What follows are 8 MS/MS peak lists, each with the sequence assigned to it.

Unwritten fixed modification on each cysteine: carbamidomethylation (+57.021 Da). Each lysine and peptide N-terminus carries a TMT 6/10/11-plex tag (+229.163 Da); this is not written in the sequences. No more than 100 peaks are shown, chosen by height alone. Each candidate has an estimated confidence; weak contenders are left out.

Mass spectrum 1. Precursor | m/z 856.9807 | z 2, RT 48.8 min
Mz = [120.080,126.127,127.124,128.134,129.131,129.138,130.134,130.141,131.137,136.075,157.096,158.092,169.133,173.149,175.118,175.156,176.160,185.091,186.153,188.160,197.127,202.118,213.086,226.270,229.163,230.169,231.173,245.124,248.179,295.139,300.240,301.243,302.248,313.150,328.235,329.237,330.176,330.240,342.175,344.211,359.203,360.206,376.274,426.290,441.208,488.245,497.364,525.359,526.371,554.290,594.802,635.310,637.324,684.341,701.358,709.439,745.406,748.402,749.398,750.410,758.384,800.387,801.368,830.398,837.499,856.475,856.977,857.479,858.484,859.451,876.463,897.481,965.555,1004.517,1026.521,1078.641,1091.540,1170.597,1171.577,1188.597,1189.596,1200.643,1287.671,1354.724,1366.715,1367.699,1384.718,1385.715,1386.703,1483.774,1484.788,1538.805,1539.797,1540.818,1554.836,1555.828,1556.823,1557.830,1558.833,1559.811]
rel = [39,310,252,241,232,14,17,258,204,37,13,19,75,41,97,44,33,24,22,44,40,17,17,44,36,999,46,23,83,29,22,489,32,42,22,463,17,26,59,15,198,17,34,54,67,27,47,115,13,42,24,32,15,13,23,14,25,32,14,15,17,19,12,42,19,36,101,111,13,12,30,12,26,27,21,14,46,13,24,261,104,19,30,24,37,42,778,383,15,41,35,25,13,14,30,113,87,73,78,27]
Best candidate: VPVPSQQLFEPSR
Confidence in the match: 0.99
Alternatives: none in contention
Modifications: only the fixed ones
Explained intensity: 83%
Cleavages seen: 11 of 12
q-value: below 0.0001
Precursor neutral mass: 1711.947 Da
Explained peaks: y1 = 175.118 | y3 = 359.203 | y4 = 488.245 | y5 = 635.310 | y6 = 748.402 | y7 = 876.463 | y8 = 1004.517 | y9 = 1091.540 | y10 = 1188.597 | y10^2 = 594.802 | y11 = 1287.671 | y12 = 1384.718 | b1 = 329.237 | b2 = 426.290 | b3 = 525.359 | b5 = 709.439 | b6 = 837.499 | b7 = 965.555 | b8 = 1078.641 | y1-17 = 158.092 | y2-17 = 245.124 | y3-17 = 342.175 | y10-18 = 1170.597 | y10-17 = 1171.577 | y12-18 = 1366.715 | y12-17 = 1367.699 | a1 = 301.243 | a3 = 497.364 | precursor^2 = 856.977 | internal PS-28 = 157.096 | internal PV-28 = 169.133 | internal PS = 185.091 | internal PV = 197.127 | internal PSQ-18 = 295.139 | internal PSQ = 313.150 | internal PSQQ = 441.208 | internal PSQQL = 554.290 | internal PVPSQQ = 637.324 | internal PSQQLF = 701.358 | Imm-F = 120.080 | tag ion = 230.169 | reporter = 126.127 | reporter = 127.124 | reporter = 128.134 | reporter = 129.131 | reporter = 129.138 | reporter = 130.134 | reporter = 130.141 | reporter = 131.137 | tag ion 13C = 231.173 | a1 13C = 302.248 | b1 13C = 330.240 | y3 13C = 360.206 | precursor^2 13C = 857.479 | y10 13C = 1189.596 | y12 13C = 1385.715

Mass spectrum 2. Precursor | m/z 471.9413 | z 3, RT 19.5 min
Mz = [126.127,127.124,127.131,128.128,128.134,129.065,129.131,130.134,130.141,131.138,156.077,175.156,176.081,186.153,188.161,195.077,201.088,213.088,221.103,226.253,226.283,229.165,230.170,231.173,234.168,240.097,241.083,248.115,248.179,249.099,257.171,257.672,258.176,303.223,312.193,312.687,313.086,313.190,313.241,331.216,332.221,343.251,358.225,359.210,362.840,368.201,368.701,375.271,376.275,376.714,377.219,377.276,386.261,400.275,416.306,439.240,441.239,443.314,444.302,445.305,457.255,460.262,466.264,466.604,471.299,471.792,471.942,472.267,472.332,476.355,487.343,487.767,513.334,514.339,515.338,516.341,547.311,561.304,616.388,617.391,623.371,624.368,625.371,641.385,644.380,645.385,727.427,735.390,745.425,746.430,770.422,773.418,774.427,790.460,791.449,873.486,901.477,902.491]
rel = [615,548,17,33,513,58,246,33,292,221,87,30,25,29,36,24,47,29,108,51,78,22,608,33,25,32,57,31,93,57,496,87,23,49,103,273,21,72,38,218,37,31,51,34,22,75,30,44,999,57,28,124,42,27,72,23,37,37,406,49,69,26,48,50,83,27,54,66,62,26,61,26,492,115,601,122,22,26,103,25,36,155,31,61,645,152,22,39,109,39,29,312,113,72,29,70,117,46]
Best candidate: TLAEEQHK
Confidence in the match: 0.99
Alternatives: none in contention
Modifications: only the fixed ones
Explained intensity: 81%
Cleavages seen: 7 of 7
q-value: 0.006
Precursor neutral mass: 1412.802 Da
Explained peaks: y1 = 376.275 | y2 = 513.334 | y2^2 = 257.171 | y3 = 641.385 | b1 = 331.216 | b2 = 444.302 | b3 = 515.338 | b4 = 644.380 | b5 = 773.418 | b6 = 901.477 | y3-17 = 624.368 | y3-17^2 = 312.687 | y4-18^2 = 376.714 | y5-18^2 = 441.239 | a1 = 303.223 | a2 = 416.306 | a3 = 487.343 | a4 = 616.388 | a5 = 745.425 | a6 = 873.486 | precursor-17^3 = 466.264 | precursor^3 = 471.942 | internal AE = 201.088 | tag ion = 230.170 | reporter = 126.127 | reporter = 127.124 | reporter = 127.131 | reporter = 128.128 | reporter = 128.134 | reporter = 129.131 | reporter = 130.134 | reporter = 130.141 | reporter = 131.138 | tag ion 13C = 231.173 | y2^2 13C = 257.672 | y2^2 13C2 = 258.176 | y3-17^2 13C = 313.190 | b1 13C = 332.221 | y4-18^2 13C = 377.219 | y1 13C = 377.276 | b2 13C = 445.305 | y2 13C = 514.339 | b3 13C = 516.341 | a4 13C = 617.391 | y3-17 13C = 625.371 | b4 13C = 645.385 | a5 13C = 746.430 | b5 13C = 774.427

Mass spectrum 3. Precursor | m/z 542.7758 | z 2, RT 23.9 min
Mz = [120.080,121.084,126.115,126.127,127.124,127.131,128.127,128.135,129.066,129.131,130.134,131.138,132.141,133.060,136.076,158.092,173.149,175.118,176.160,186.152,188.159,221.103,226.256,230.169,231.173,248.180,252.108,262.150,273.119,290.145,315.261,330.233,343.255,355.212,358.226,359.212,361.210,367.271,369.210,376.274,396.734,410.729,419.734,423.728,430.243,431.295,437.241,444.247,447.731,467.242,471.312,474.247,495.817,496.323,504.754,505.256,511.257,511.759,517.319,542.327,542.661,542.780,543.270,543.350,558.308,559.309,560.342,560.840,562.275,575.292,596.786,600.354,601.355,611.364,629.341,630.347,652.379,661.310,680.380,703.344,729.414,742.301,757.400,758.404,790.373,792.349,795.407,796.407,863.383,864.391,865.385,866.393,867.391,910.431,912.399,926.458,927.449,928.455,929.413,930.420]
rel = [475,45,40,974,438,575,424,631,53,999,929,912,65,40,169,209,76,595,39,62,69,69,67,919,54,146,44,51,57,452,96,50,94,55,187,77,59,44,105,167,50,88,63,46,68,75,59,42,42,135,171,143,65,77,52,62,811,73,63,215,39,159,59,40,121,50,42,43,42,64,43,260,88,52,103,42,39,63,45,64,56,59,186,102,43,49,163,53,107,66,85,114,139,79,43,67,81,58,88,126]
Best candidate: ISSYDDR
Confidence in the match: 0.95
Alternatives: none in contention
Modifications: only the fixed ones
Explained intensity: 57%
Cleavages seen: 5 of 6
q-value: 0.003
Precursor neutral mass: 1083.537 Da
Explained peaks: y1 = 175.118 | y2 = 290.145 | y6 = 742.301 | b1 = 343.255 | b3 = 517.319 | b4 = 680.380 | b5 = 795.407 | b6 = 910.431 | y1-17 = 158.092 | y2-17 = 273.119 | a1 = 315.261 | precursor^2 = 542.780 | Imm-Y = 136.076 | tag ion = 230.169 | reporter = 126.115 | reporter = 126.127 | reporter = 127.124 | reporter = 127.131 | reporter = 128.127 | reporter = 128.135 | reporter = 129.131 | reporter = 130.134 | reporter = 131.138 | reporter 13C = 132.141 | tag ion 13C = 231.173 | b5 13C = 796.407

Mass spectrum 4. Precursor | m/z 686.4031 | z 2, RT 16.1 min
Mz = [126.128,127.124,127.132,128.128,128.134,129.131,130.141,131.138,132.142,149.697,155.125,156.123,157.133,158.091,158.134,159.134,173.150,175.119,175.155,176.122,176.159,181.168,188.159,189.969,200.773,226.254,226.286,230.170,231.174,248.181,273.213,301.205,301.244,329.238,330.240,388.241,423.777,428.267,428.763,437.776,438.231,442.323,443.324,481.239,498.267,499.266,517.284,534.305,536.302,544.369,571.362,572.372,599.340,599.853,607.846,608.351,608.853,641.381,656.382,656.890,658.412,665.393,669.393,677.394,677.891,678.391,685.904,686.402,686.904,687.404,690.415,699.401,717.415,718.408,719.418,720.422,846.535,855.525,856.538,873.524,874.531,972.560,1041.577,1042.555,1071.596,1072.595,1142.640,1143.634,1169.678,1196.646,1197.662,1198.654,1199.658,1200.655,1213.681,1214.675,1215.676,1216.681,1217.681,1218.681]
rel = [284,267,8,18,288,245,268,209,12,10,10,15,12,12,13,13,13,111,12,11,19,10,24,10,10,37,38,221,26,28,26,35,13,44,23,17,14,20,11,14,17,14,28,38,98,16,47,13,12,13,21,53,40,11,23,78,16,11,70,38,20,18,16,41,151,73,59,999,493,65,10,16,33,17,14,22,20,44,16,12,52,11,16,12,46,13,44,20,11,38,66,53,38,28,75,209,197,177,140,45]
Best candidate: ASEKPPER
Confidence in the match: 0.85
Alternatives: none in contention
Modifications: only the fixed ones
Explained intensity: 66%
Cleavages seen: 5 of 7
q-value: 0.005
Precursor neutral mass: 1370.792 Da
Explained peaks: y1 = 175.119 | y4 = 498.267 | y5 = 855.525 | y5^2 = 428.267 | y7 = 1071.596 | y7^2 = 536.302 | b1 = 301.205 | b2 = 388.241 | b3 = 517.284 | b4 = 874.531 | b4^2 = 437.776 | b7^2 = 599.340 | y1-17 = 158.091 | y4-17 = 481.239 | b4-18^2 = 428.763 | a1 = 273.213 | precursor-18^2 = 677.394 | precursor-17^2 = 677.891 | precursor^2 = 686.402 | tag ion = 230.170 | reporter = 126.128 | reporter = 127.124 | reporter = 127.132 | reporter = 128.128 | reporter = 128.134 | reporter = 129.131 | reporter = 130.141 | reporter = 131.138 | reporter 13C = 132.142 | y1 13C = 176.122 | tag ion 13C = 231.174 | precursor-17^2 13C = 678.391 | precursor^2 13C = 686.904 | precursor^2 13C2 = 687.404 | y7 13C = 1072.595

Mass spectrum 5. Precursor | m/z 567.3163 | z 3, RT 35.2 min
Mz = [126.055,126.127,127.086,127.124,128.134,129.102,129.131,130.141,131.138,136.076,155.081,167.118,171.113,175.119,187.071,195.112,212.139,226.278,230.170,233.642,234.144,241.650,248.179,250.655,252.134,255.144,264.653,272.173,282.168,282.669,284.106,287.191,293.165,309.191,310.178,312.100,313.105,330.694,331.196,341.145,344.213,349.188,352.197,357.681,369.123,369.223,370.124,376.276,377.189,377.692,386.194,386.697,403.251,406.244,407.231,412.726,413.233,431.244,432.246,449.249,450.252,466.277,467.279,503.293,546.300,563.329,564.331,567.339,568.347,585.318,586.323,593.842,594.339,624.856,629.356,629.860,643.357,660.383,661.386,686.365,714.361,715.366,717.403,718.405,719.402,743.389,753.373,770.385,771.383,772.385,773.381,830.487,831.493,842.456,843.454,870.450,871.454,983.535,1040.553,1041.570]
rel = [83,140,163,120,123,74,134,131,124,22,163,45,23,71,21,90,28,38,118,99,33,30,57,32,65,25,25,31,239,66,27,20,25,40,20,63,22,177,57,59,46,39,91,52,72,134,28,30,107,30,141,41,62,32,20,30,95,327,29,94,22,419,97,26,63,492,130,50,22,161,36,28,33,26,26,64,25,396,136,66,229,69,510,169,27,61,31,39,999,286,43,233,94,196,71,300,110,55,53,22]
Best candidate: GGSPGEGVLGPPPPPR
Confidence in the match: 0.99
Alternatives: none in contention
Modifications: only the fixed ones
Explained intensity: 85%
Cleavages seen: 14 of 15
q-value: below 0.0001
Precursor neutral mass: 1698.927 Da
Explained peaks: y1 = 175.119 | y2 = 272.173 | y3 = 369.223 | y4 = 466.277 | y4^2 = 233.642 | y5 = 563.329 | y5^2 = 282.168 | y6 = 660.383 | y6^2 = 330.694 | y7 = 717.403 | y8 = 830.487 | b1 = 287.191 | b2 = 344.213 | b3 = 431.244 | b5 = 585.318 | b6 = 714.361 | b7 = 771.383 | b8 = 870.450 | b9 = 983.535 | b10 = 1040.553 | y2-17 = 255.144 | y3-17 = 352.197 | y4-17 = 449.249 | y5-17 = 546.300 | y6-17 = 643.357 | y8-17^2 = 407.231 | b3-18 = 413.233 | b7-18 = 753.373 | a3 = 403.251 | a6 = 686.365 | a7 = 743.389 | a8 = 842.456 | internal PG-28 = 127.086 | internal PG = 155.081 | internal PP-28 = 167.118 | internal LG = 171.113 | internal GE = 187.071 | internal PP = 195.112 | internal GPP = 252.134 | internal PGEG = 341.145 | internal GPPP = 349.188 | tag ion = 230.170 | reporter = 126.127 | reporter = 127.124 | reporter = 128.134 | reporter = 129.131 | reporter = 130.141 | reporter = 131.138 | y4^2 13C = 234.144 | y5^2 13C = 282.669 | y6^2 13C = 331.196 | b3 13C = 432.246 | y4-17 13C = 450.252 | y4 13C = 467.279 | y5 13C = 564.331 | b5 13C = 586.323 | y6 13C = 661.386 | b6 13C = 715.366 | y7 13C = 718.405 | y7 13C2 = 719.402 | b7 13C = 772.385 | y8 13C = 831.493 | a8 13C = 843.454 | b8 13C = 871.454

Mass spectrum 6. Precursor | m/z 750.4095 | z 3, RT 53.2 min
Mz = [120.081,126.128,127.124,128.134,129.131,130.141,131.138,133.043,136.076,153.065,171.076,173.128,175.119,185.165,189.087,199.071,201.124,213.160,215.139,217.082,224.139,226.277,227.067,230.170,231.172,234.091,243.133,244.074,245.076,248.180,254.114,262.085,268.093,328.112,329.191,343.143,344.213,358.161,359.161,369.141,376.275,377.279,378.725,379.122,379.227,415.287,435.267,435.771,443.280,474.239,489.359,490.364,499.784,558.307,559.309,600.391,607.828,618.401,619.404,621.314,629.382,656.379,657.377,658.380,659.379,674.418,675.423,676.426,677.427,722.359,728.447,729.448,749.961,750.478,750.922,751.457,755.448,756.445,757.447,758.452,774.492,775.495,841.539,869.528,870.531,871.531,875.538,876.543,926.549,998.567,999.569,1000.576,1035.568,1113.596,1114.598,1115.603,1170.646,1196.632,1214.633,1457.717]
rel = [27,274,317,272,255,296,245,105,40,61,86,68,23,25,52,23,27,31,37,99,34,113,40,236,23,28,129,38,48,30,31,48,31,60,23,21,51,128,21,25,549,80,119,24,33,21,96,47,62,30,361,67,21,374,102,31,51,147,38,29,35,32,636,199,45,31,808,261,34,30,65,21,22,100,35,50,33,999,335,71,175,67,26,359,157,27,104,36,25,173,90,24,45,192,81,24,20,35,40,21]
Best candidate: NVDVVLEDTCTVGEIK
Confidence in the match: 0.99
Alternatives: none in contention
Modifications: only the fixed ones
Explained intensity: 87%
Cleavages seen: 15 of 15
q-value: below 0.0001
Precursor neutral mass: 2248.207 Da
Explained peaks: y1 = 376.275 | y2 = 489.359 | y3 = 618.401 | y4 = 675.423 | y5 = 774.492 | y6 = 875.538 | y7 = 1035.568 | b1 = 344.213 | b2 = 443.280 | b3 = 558.307 | b4 = 657.377 | b5 = 756.445 | b6 = 869.528 | b7 = 998.567 | b8 = 1113.596 | y3-18 = 600.391 | b9-18 = 1196.632 | b11-18 = 1457.717 | a2 = 415.287 | a4 = 629.382 | a5 = 728.447 | internal TV-28 = 173.128 | internal VL-28 = 185.165 | internal DT-28 = 189.087 | internal DT-18 = 199.071 | internal TV = 201.124 | internal VL = 213.160 | internal LE-28 = 215.139 | internal DT = 217.082 | internal ED-18 = 227.067 | internal TC-28 = 234.091 | internal LE = 243.133 | internal TC-18 = 244.074 | internal ED = 245.076 | internal TC = 262.085 | internal LED = 358.161 | Imm-C(cam) = 133.043 | tag ion = 230.170 | reporter = 126.128 | reporter = 127.124 | reporter = 128.134 | reporter = 129.131 | reporter = 130.141 | reporter = 131.138 | tag ion 13C = 231.172 | internal LED 13C = 359.161 | y1 13C = 377.279 | y2 13C = 490.364 | b3 13C = 559.309 | y3 13C = 619.404 | b4 13C = 658.380 | b4 13C2 = 659.379 | y4 13C = 676.426 | y4 13C2 = 677.427 | a5 13C = 729.448 | b5 13C = 757.447 | b5 13C2 = 758.452 | y5 13C = 775.495 | b6 13C = 870.531 | b6 13C2 = 871.531 | y6 13C = 876.543 | b7 13C = 999.569 | b7 13C2 = 1000.576 | b8 13C = 1114.598 | b8 13C2 = 1115.603

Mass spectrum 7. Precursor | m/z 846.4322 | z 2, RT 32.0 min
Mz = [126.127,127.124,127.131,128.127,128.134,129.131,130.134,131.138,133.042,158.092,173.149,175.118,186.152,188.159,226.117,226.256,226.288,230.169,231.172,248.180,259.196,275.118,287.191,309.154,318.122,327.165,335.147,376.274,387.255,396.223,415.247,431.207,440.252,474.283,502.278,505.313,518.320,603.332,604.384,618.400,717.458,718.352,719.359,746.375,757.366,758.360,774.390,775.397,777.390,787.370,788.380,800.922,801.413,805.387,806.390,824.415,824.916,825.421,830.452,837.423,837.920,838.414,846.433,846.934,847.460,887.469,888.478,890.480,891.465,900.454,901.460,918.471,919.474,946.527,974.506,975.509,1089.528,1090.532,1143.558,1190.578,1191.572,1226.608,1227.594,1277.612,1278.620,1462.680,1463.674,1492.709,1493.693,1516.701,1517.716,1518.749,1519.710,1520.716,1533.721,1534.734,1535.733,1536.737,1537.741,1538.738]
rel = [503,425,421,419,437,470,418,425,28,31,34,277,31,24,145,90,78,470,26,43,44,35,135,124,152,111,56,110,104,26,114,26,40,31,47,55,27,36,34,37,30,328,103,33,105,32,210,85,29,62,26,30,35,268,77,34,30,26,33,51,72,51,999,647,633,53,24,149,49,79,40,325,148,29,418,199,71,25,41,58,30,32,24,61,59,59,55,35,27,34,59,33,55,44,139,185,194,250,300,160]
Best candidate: GQSTDSLPQTICR
Confidence in the match: 0.99
Alternatives: none in contention
Modifications: only the fixed ones
Explained intensity: 76%
Cleavages seen: 9 of 12
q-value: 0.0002
Precursor neutral mass: 1690.850 Da
Explained peaks: y1 = 175.118 | y2 = 335.147 | y6 = 774.390 | y7 = 887.469 | y8 = 974.506 | y9 = 1089.528 | y10 = 1190.578 | y11 = 1277.612 | b1 = 287.191 | b2 = 415.247 | b3 = 502.278 | b4 = 603.332 | b5 = 718.352 | b6 = 805.387 | b7 = 918.471 | y1-17 = 158.092 | y2-17 = 318.122 | y3-17 = 431.207 | y6-17 = 757.366 | b6-18 = 787.370 | b7-18 = 900.454 | b10-18 = 1226.608 | b10-17 = 1227.594 | a1 = 259.196 | a2 = 387.255 | a3 = 474.283 | a6 = 777.390 | a7 = 890.480 | precursor-18^2 = 837.423 | precursor-17^2 = 837.920 | precursor^2 = 846.433 | internal PQ = 226.117 | internal PQT-18 = 309.154 | internal PQT = 327.165 | internal LPQT = 440.252 | Imm-C(cam) = 133.042 | tag ion = 230.169 | reporter = 126.127 | reporter = 127.124 | reporter = 127.131 | reporter = 128.127 | reporter = 128.134 | reporter = 129.131 | reporter = 130.134 | reporter = 131.138 | tag ion 13C = 231.172 | b5 13C = 719.359 | y6 13C = 775.397 | b6-18 13C = 788.380 | b6 13C = 806.390 | precursor-17^2 13C = 838.414 | precursor^2 13C = 846.934 | y7 13C = 888.478 | b7-18 13C = 901.460 | b7 13C = 919.474 | y8 13C = 975.509 | y9 13C = 1090.532 | y10 13C = 1191.572 | y11 13C = 1278.620

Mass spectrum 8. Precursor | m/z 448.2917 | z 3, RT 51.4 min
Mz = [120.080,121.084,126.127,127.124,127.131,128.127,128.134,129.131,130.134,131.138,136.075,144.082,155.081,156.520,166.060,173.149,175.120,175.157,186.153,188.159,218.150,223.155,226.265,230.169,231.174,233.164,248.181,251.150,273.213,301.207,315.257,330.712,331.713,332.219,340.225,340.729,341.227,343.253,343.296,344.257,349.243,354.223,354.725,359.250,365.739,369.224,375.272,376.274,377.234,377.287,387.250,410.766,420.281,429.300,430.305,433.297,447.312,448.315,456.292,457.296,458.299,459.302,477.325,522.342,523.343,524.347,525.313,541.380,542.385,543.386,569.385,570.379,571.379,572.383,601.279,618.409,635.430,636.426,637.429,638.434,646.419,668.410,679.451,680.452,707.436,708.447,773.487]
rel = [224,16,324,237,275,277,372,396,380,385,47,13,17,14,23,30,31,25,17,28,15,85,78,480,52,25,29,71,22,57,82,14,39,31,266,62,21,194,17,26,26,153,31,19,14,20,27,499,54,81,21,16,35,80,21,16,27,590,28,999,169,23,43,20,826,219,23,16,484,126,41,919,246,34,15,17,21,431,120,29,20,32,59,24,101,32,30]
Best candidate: LNLHLFK
Confidence in the match: 0.99
Alternatives: none in contention
Modifications: only the fixed ones
Explained intensity: 81%
Cleavages seen: 6 of 6
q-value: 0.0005
Precursor neutral mass: 1341.853 Da
Explained peaks: y1 = 376.274 | y2 = 523.343 | y3 = 636.426 | y4 = 773.487 | b1 = 343.253 | b2 = 457.296 | b3 = 570.379 | b4 = 707.436 | b4^2 = 354.223 | b5^2 = 410.766 | y1-17 = 359.250 | a1 = 315.257 | a2 = 429.300 | a3 = 542.385 | internal LH-28 = 223.155 | internal LH = 251.150 | Imm-F = 120.080 | tag ion = 230.169 | reporter = 126.127 | reporter = 127.124 | reporter = 127.131 | reporter = 128.127 | reporter = 128.134 | reporter = 129.131 | reporter = 130.134 | reporter = 131.138 | Imm-F 13C = 121.084 | tag ion 13C = 231.174 | b1 13C = 344.257 | b4^2 13C = 354.725 | a2 13C = 430.305 | b2 13C = 458.299 | b2 13C2 = 459.302 | y2 13C = 524.347 | a3 13C = 543.386 | b3 13C = 571.379 | b3 13C2 = 572.383 | y3 13C = 637.429 | y3 13C2 = 638.434

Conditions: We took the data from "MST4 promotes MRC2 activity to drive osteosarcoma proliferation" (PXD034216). The sample was obtained from Homo sapiens. The sample: strain: SaOS-2; material: osteosarcoma cells; tmt mix: MST4 overexpression and empty vector control, three replicates each. Proteins were cut into peptides with trypsin. Instrument: Orbitrap Fusion, HCD.